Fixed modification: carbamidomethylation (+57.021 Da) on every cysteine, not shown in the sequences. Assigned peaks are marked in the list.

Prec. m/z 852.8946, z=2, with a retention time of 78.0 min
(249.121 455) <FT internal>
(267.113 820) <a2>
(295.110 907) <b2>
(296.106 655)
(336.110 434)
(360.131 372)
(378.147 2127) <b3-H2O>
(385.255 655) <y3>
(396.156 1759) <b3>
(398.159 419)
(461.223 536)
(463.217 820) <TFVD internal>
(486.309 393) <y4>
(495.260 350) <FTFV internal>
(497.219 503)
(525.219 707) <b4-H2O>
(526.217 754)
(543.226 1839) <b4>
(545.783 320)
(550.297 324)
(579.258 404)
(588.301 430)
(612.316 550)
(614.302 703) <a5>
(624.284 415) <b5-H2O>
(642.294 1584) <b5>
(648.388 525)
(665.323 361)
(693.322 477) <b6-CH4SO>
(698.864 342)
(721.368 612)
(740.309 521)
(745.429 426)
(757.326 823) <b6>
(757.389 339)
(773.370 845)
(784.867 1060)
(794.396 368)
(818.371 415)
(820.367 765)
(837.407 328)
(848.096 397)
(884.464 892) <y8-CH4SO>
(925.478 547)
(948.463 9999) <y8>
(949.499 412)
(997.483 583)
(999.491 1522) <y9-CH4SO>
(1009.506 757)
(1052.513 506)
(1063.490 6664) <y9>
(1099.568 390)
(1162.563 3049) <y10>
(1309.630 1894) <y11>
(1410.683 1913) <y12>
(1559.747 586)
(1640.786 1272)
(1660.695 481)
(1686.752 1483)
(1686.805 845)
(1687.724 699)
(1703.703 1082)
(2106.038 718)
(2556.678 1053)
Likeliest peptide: M(+15.99)FTFVDPMSM(+15.99)TPLR (toss-up); else M(+15.99)FTFVDPM(+15.99)SMTPLR (toss-up)
The peaks do not settle the modification site.
Observed mass: 1703.775 Da

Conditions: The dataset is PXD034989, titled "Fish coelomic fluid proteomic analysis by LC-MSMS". The protease here was trypsin. Acquired on timsTOF Pro.